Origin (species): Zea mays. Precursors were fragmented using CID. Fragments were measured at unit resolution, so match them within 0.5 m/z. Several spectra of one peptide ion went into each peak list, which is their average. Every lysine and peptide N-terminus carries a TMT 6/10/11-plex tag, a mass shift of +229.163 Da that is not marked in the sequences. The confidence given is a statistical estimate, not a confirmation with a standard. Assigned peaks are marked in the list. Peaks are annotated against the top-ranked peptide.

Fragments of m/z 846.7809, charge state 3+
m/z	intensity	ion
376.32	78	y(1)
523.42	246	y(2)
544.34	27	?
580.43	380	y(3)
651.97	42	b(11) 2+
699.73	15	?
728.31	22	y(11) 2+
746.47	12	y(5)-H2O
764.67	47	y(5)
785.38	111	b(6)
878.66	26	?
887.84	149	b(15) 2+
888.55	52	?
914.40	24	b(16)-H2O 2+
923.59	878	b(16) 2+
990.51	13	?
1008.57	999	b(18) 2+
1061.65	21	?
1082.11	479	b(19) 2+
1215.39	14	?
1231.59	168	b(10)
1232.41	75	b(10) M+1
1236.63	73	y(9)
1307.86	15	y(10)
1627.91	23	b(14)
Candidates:
1. DNPASADPSFAPEVFALGFK 90%
Formula: C112[13C]8H178N24[15N]2O34 | Monoisotopic mass: 2537.3208 Da | Matched intensity: 96% | Backbone bonds with an ion: 10 of 19